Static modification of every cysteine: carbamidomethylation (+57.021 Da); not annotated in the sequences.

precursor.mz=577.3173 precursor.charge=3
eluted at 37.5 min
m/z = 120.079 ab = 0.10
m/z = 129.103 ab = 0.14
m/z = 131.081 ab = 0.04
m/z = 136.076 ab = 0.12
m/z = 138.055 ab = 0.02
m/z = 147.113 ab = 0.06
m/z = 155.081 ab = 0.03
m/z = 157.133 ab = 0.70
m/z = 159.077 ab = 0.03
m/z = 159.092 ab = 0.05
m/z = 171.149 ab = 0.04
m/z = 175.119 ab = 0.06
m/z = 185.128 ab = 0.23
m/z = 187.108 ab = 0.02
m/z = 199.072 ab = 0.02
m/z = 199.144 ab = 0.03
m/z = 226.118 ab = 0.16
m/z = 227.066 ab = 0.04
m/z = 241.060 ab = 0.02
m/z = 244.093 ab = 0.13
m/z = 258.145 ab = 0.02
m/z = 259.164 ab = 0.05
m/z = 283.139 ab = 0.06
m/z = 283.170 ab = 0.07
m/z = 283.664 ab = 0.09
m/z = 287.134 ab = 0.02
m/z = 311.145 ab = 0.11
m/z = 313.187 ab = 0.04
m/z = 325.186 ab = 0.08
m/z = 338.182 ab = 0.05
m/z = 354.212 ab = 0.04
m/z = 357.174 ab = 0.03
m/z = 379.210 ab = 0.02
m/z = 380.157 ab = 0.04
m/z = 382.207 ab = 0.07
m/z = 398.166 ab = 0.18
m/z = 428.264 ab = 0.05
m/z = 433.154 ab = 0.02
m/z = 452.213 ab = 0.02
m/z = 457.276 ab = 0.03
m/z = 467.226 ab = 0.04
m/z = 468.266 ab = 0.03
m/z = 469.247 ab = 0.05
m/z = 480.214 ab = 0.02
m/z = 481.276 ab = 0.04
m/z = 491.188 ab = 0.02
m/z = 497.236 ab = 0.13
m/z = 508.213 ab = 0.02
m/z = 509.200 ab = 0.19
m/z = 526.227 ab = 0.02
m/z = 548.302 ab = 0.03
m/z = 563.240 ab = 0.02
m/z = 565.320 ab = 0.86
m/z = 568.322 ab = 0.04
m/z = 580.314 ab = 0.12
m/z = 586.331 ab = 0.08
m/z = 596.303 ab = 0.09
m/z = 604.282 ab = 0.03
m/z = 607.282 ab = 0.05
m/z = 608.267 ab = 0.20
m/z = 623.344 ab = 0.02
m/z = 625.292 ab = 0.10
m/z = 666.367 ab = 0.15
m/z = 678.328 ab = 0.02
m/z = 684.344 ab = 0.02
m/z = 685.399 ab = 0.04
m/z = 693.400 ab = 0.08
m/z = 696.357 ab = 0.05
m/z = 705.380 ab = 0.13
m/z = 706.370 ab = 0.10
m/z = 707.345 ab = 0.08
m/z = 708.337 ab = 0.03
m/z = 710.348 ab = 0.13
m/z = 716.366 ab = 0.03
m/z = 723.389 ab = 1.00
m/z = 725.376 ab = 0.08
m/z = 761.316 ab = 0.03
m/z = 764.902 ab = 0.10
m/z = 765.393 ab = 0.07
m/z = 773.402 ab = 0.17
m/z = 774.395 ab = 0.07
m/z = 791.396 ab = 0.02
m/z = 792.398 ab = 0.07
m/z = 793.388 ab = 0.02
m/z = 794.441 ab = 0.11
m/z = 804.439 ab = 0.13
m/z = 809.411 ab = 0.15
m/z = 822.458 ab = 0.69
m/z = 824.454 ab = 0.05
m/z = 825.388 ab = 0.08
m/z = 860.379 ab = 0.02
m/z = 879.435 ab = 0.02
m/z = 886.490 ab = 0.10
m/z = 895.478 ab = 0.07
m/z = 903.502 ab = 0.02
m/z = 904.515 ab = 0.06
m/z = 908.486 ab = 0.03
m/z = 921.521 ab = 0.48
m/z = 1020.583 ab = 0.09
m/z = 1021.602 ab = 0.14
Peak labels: 131.081 -> int. GT-CO | 155.081 -> int. GP | 157.133 -> a2 | 159.077 -> int. GT | 171.149 -> int. VV-CO | 185.128 -> b2 | 199.144 -> int. VV | 226.118 -> int. PQ | 244.093 -> int. QD | 258.145 -> int. VGT | 283.139 -> int. GPQ | 313.187 -> b3 | 325.186 -> int. PQV | 357.174 -> int. LQD | 382.207 -> int. GPQV | 398.166 -> int. QDGP | 467.226 -> b5-H2O | 468.266 -> y4 | 565.320 -> y5 | 666.367 -> y6 | 705.380 -> y7-H2O | 706.370 -> y7-NH3 | 710.348 -> b7 | 723.389 -> y7 | 764.902 -> y15-NH3(2+) | 773.402 -> y15(2+) | 791.396 -> b8-H2O | 804.439 -> y8-H2O | 809.411 -> b8 | 822.458 -> y8 | 908.486 -> b9 | 921.521 -> y9 | 1020.583 -> y10
Rank 1: ALQDGPQVVVGTPGRVH
Confidence in the match: very strong
Competing matches: none in contention
PTMs: none; Chemical formula: C75H124N24O23; Backbone bonds with an ion: 9 of 16; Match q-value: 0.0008

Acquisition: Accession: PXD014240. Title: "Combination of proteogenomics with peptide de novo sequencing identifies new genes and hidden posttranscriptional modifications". This one is from Sordaria macrospora. The sample: strain: R19027 (wild type); genotype: wild type; genome: PRJNA391581; material: mycelium; time: 7 days; medium: BMM liquid medium; method: trypsin digestion, pH 8. The proteins were cleaved with trypsin.